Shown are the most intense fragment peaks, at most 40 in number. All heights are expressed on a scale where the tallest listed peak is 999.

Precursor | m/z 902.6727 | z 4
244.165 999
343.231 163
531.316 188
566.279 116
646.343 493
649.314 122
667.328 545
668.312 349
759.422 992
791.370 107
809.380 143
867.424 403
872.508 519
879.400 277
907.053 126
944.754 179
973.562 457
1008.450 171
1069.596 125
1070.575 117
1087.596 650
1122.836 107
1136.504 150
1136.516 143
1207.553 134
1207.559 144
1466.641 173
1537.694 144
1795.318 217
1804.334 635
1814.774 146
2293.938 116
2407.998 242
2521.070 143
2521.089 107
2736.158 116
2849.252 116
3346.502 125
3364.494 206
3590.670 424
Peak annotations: 244.165 is y_2 +PK | 343.231 is y_3 +V | 531.316 is y_5 +ST | 646.343 is y_6 +D | 759.422 is y_7 +I | 872.508 is y_8 +L | 973.562 is y_9 +T | 1087.596 is y_10 +N | 566.279 is b_5 | 667.328 is b_6 +T | 879.400 is b_8 +PD | 1008.450 is b_9 +E | 1136.504 is b_10 +Q | 1207.553 is b_11 +A | 668.312 is b_12^2 +Q | 1466.641 is b_13 +M | 1537.694 is b_14 +A | 1814.774 is b_16 +NY | 2293.938 is b_20 | 2407.998 is b_21 +N | 2521.070 is b_22 +L | 2736.158 is b_24 +NT | 2849.252 is b_25 +L | 3364.494 is b_30 | 1069.596 is y_10-H2O | 1070.575 is y_10-NH3 | 649.314 is b_6-H2O | 3346.502 is b_30-H2O | 1804.334 is prec^2
Candidate peptides:
  RHNSATPDEQAQMANYC[Carbamidomethyl]GFDNLNTLIDSTVPK	confident
Formula: C151H235N45O54S2 | Mass error: +4.1 ppm | Explained intensity: 81% | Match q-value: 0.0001 | Observed mass: 3606.662 Da | Residues the ladder does not order: R1-A5, P7-D8, N15-Y16, C17-D20, S28-T29, P31-K32

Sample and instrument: Biological source: Arabidopsis thaliana. The protein sample was treated with trypsin for digestion. MS/MS acquired on TripleTOF 5600.